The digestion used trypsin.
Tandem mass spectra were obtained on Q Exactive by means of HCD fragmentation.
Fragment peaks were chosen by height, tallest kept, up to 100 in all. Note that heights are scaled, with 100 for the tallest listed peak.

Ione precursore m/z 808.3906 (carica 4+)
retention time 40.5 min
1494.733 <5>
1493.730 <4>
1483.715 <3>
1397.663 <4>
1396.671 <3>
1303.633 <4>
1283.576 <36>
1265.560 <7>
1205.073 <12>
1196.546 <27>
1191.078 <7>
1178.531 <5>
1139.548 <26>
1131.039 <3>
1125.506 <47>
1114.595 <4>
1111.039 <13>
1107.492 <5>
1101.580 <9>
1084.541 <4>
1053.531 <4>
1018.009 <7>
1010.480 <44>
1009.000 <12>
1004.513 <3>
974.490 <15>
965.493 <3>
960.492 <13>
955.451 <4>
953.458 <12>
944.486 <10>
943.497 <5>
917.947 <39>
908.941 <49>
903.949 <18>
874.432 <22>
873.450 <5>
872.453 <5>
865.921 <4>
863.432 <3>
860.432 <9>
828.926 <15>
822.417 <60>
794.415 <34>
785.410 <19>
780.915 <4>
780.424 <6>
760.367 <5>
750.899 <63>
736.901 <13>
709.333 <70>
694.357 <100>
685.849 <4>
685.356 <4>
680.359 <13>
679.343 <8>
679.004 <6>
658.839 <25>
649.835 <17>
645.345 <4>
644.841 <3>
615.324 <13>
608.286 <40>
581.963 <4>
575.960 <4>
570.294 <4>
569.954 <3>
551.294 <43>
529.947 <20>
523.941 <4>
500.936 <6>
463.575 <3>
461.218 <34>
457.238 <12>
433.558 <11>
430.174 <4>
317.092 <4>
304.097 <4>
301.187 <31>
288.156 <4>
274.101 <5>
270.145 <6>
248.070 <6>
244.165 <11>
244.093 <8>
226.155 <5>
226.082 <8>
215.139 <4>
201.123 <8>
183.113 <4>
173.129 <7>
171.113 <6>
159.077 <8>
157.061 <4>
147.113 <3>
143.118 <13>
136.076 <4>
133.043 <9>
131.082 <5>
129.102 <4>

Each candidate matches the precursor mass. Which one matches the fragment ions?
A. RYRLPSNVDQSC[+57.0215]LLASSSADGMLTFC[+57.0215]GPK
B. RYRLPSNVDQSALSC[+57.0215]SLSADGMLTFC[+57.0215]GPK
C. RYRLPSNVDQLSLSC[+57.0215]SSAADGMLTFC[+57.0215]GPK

B = RYRLPSNVDQSALSC[+57.0215]SLSADGMLTFC[+57.0215]GPK.

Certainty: confident, 99%
Annotation:
694.357,b12^2+
709.333,y6
750.899,b13^2+
822.417,y7
908.941,b16-H2O^2+
1125.506,y10
1010.480,y9
551.294,b9^2+
608.286,y5
917.947,b16^2+
1283.576,y12
794.415,b14^2+
461.218,y4
301.187,y3
1196.546,y11
1139.548,b21^2+
658.839,b11^2+
874.432,b15^2+
529.947,b14^3+
785.410,b14-H2O^2+
649.835,b11-H2O^2+
974.490,b17^2+
1111.039,b20^2+
615.324,b10^2+
1205.073,b22^2+
953.458,y8
1009.000,b18-H2O^2+
244.165,y2
1101.580,b9
133.043,immonium C(cam)
679.343,b18^3+ isotope
244.093,int(DQ)
159.077,int(SA)
201.123,int(LS)
173.129,int(LS-CO)
1265.560,y12-H2O
1018.009,b18^2+
500.936,b13^3+
679.004,b18^3+
270.145,int(SLS-H2O)
248.070,int(SC[+57.0215])
1107.492,y10-H2O
274.101,int(SAD)
131.082,int(SA-CO)
226.155,y2-H2O
1178.531,y11-H2O
129.102,y1-H2O
685.849,b12-NH3^2+
685.356,b12-H2O^2+
288.156,int(SLS)
215.139,int(LT)
1303.633,b24-NH3^2+
865.921,b15-NH3^2+
183.113,int(LS-H2O)
304.097,int(DGM)
136.076,immonium Y
1053.531,b19^2+
1397.663,y13 isotope
147.113,y1
1396.671,y13
1131.039,b21-NH3^2+